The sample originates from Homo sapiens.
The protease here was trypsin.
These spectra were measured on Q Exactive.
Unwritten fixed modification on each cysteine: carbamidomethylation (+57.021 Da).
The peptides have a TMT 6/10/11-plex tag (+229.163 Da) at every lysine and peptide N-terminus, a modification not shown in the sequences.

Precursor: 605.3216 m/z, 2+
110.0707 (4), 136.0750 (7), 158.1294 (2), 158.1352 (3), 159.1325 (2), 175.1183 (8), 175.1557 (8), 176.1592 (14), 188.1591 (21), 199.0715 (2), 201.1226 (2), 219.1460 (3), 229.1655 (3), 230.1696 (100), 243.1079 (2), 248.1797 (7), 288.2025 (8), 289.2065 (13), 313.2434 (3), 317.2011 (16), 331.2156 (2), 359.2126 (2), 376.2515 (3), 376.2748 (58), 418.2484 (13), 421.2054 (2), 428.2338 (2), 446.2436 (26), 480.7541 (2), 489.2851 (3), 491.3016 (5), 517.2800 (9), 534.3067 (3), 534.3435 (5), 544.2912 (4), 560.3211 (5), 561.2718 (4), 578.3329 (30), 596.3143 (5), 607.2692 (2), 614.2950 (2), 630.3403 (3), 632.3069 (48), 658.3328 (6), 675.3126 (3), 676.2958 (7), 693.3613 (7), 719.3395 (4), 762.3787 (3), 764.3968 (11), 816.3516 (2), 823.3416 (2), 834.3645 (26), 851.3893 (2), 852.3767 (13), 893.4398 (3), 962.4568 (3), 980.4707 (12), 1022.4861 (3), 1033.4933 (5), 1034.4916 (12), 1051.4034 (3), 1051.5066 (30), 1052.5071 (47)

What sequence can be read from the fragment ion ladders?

The precursor has m/z 605.3216 and charge 2+, which gives a neutral mass of 1208.629 Da.

y-ion ladder, read starting at the C-terminus, from H2O plus a proton (19.018):
y1 376.2748: +357.2570 = K(+229.16)
y2 491.3016: +115.0268 = D
y3 578.3329: +87.0313 = S
y4 693.3613: +115.0284 = D
y5 764.3968: +71.0355 = A
y6 893.4398: +129.0430 = E
Gap from the last y ion to MH+: 316.20 = S with the terminal +229.16

Beginning at a proton (1.007), read the b ions from the N-terminus:
b1 317.2011: +316.1938 = S with the terminal +229.16
b2 446.2436: +129.0425 = E
b3 517.2800: +71.0364 = A
b4 632.3069: +115.0269 = D
b5 719.3395: +87.0326 = S
b6 834.3645: +115.0250 = D
Mass difference, last b ion to MH+ minus H2O: 357.26 = K(+229.16)

Match = SEADSDK, mass (calc.) = 1208.629 Da.

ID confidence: firm
What each peak is: 230.1696 (whole tag); 289.2065 (a1); 317.2011 (b1); 376.2748 (y1); 418.2484 (a2); 428.2338 (b2-H2O); 446.2436 (b2); 489.2851 (a3); 491.3016 (y2); 517.2800 (b3); 560.3211 (y3-H2O); 578.3329 (y3); 596.3143 (precursor-H2O^2+); 614.2950 (b4-H2O); 632.3069 (b4); 693.3613 (y4); 719.3395 (b5); 764.3968 (y5); 816.3516 (b6-H2O); 834.3645 (b6); 893.4398 (y6)